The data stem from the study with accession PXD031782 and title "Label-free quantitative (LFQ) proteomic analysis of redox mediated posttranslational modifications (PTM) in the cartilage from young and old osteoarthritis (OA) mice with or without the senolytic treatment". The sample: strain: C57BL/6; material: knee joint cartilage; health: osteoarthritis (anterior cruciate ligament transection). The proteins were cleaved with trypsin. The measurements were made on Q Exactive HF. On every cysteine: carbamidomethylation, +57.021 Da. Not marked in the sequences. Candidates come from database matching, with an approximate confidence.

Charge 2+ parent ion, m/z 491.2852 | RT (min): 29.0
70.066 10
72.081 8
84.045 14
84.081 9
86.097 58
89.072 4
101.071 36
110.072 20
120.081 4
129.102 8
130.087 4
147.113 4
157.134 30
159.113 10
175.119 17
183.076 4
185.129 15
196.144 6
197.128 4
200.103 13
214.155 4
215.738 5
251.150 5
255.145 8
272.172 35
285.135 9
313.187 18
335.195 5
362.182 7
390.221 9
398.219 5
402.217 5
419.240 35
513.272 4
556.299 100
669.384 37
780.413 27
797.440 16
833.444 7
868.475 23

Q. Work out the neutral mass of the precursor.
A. The neutral mass is 980.556 Da, from (m/z − 1.00728) × 2.

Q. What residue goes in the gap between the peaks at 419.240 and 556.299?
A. Peak-to-peak difference 137.059; matches histidine (H), residue mass 137.059.

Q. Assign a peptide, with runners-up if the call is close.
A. LAQIHFPR (99%)

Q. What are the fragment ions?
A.
- 70.066: imm(P)
- 84.045: imm(Q-NH3)
- 86.097: imm(L/I)
- 101.071: imm(Q)
- 110.072: imm(H)
- 120.081: imm(F)
- 157.134: a(2)
- 175.119: y(1)
- 185.129: b(2)
- 200.103: internal AQ
- 251.150: internal IH
- 255.145: y(2)-NH3
- 272.172: y(2)
- 285.135: internal HF
- 313.187: b(3)
- 335.195: y(5)^2
- 398.219: internal IHF
- 402.217: y(3)-NH3
- 419.240: y(3)
- 556.299: y(4)
- 669.384: y(5)
- 780.413: y(6)-NH3
- 797.440: y(6)
- 868.475: y(7)

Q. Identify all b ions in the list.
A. b2 and b3.